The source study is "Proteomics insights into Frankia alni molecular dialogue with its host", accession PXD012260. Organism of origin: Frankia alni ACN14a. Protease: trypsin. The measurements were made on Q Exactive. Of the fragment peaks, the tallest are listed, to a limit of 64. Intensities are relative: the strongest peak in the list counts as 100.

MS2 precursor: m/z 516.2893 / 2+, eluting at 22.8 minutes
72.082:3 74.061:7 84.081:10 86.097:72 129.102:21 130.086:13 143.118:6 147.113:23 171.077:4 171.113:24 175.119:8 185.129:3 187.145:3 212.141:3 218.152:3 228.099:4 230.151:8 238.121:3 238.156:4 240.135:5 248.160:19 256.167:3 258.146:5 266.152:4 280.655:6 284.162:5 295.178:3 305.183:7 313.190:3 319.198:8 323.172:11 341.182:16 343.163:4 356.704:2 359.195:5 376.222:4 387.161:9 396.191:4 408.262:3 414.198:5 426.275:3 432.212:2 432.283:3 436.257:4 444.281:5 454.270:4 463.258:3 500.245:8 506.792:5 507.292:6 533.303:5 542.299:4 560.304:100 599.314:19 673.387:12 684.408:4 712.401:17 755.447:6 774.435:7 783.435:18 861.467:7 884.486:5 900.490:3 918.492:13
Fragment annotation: 560.304 -> y6 | 86.097 -> immonium L/I | 171.113 -> b2 | 147.113 -> y1 | 129.102 -> y1-H2O | 341.182 -> b4-H2O | 130.086 -> y1-NH3 | 918.492 -> y10 | 673.387 -> y7 | 84.081 -> immonium K-NH3 | 230.151 -> a3 | 74.061 -> immonium T | 305.183 -> y3 | 774.435 -> y8 | 861.467 -> y9 | 143.118 -> a2 | 280.655 -> y6²⁺ | 507.292 -> p-H2O²⁺ | 258.146 -> b3 | 414.198 -> int. PSASA | 359.195 -> b4 | 240.135 -> b3-H2O | 343.163 -> int. PSAS | 376.222 -> y4 | 454.270 -> b5-H2O | 542.299 -> y6-H2O | 900.490 -> y10-H2O | 463.258 -> y5 | 218.152 -> y2
Candidates, best first:
- LGSTIPSASAK (very high, 99%)
Modifications: none | Formula: C44H78N12O16 | Calculated monoisotopic mass: 1030.5659 Da | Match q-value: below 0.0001 | Protein: Uncharacterized protein (FRAAL1481, Q0RQN6) | Precursor neutral mass: 1030.564 Da
Probably co-isolated: RDDIVLATK (2+), giving 248.160 -> y2 | 319.198 -> y3 | 387.161 -> b3 | 432.283 -> y4 | 500.245 -> b4 | 599.314 -> b5 | 712.401 -> b6 | 783.435 -> b7 | 884.486 -> b8